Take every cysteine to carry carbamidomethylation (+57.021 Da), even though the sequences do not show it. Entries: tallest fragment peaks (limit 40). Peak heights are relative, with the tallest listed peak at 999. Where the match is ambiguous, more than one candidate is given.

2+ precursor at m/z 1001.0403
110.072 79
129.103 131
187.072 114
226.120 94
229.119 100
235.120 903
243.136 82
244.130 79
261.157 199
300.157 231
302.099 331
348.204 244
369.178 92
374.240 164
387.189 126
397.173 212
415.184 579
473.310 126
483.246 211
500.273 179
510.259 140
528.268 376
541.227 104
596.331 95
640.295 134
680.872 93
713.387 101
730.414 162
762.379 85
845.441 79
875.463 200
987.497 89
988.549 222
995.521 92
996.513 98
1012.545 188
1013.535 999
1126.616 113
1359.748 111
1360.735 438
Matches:
  LDGEIIPHIPAN(deam)QEVLNK: 98%
Elemental formula: C89H145N23O29
Mass error: +4.1 ppm
Backbone bonds with an ion: 11 of 17
From protein: Adenylosuccinate synthetase isozyme 2 (ADSS2, P30520)
Protein's organism: Homo sapiens
Labelled peaks:
m/z 110.072: imm. H
m/z 129.103: y1-H2O
m/z 187.072: int(GE)
m/z 229.119: b2
m/z 235.120: int(PH)
m/z 243.136: int(EI)
m/z 244.130: y2-NH3
m/z 261.157: y2
m/z 300.157: int(GEI)
m/z 302.099: int(DGE)
m/z 348.204: int(IPH)
m/z 374.240: y3
m/z 387.189: a4
m/z 397.173: b4-H2O
m/z 415.184: b4
m/z 473.310: y4
m/z 500.273: a5
m/z 510.259: b5-H2O
m/z 528.268: b5
m/z 541.227: int(PAN(deam)QE)
m/z 640.295: int(PAN(deam)QEV)
m/z 680.872: y12(2+)
m/z 713.387: y6-NH3
m/z 730.414: y6
m/z 845.441: y7
m/z 875.463: b8
m/z 988.549: b9
m/z 995.521: y9-H2O
m/z 996.513: y9-NH3
m/z 1013.535: y9
m/z 1126.616: y10
m/z 1360.735: y12

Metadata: The biological material was derived from Homo sapiens. Protease: trypsin. Fragmentation was carried out by HCD.